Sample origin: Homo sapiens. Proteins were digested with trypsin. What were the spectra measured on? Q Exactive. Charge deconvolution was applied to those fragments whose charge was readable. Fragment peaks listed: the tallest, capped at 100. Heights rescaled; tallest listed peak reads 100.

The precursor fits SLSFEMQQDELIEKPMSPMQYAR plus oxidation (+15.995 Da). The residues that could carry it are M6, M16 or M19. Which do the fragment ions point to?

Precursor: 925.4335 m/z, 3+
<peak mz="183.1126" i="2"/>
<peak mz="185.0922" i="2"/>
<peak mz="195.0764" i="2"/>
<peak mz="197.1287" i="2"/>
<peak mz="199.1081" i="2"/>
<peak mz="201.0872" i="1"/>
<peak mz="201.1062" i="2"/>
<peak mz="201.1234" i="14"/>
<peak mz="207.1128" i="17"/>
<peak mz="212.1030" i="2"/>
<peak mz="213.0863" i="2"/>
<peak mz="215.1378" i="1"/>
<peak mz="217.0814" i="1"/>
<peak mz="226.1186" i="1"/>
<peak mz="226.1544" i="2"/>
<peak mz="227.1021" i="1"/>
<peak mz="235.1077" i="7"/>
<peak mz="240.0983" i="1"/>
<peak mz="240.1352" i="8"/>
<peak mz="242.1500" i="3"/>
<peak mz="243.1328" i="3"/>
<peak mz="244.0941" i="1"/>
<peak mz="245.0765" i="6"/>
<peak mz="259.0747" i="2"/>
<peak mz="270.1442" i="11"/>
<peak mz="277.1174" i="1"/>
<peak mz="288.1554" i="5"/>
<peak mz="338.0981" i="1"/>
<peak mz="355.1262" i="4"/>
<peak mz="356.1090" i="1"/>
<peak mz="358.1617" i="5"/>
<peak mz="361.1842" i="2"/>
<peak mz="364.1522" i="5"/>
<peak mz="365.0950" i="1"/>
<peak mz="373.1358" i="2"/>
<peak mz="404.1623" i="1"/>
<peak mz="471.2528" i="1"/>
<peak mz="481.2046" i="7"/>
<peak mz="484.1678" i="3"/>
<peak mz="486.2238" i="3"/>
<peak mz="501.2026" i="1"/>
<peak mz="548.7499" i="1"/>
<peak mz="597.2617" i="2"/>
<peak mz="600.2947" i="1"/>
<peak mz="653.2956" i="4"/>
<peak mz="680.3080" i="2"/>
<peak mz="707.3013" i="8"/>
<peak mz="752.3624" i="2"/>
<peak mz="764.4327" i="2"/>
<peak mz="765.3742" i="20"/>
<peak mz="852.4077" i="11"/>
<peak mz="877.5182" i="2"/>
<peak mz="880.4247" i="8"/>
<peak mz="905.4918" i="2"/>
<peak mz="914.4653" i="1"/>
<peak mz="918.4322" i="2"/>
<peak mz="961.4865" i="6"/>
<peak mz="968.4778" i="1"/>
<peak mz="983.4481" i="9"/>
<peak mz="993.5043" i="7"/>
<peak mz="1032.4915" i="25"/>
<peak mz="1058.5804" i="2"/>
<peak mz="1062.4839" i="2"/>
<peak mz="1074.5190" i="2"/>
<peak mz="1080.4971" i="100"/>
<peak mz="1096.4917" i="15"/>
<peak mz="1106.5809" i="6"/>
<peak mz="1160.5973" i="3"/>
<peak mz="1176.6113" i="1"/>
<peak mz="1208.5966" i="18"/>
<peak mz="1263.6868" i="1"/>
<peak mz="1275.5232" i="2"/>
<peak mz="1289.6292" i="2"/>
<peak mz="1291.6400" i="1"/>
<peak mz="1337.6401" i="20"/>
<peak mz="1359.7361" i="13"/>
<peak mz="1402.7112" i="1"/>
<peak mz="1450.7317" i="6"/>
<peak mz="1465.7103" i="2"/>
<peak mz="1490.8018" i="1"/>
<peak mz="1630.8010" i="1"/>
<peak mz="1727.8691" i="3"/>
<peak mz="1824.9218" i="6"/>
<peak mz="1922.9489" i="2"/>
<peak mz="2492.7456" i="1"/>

M6 carries the modification: SLSFEM(ox)QQDELIEKPMSPMQYAR. M6 fits y17^2 at 1032.4915, y9 at 1080.4971 and y11 at 1337.6401; the alternative, M16, fails to. Agreement with y17^2 at 1032.4915, y9 at 1080.4971 and y11 at 1337.6401 is found for M6 but not for M19.

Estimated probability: 99%
Fragment matches:
mz,ion
765.3742,y6
852.4077,y7
983.4481,y8
1080.4971,y9
1208.5966,y10
1337.6401,y11
1450.7317,y12
968.4778,y16^2
1032.4915,y17^2
201.1234,b2
288.1554,b3
1062.4839,y9-H2O
183.1126,b2-H2O
270.1442,b3-H2O
1630.8010,b14-CH4SO
185.0922,int(SP)
207.1128,int(SF-CO)
215.1378,int(EL-CO)
217.0814,int(DE-CO)
226.1544,int(KP)
235.1077,int(SF)
243.1328,int(EL)
244.0941,int(QD)
245.0765,int(DE)
277.1174,int(FE)
355.1262,int(QDE-H2O)
358.1617,int(DEL)
364.1522,int(SFE)
373.1358,int(QDE)
404.1623,int(M(ox)QQ)
486.2238,int(QDEL)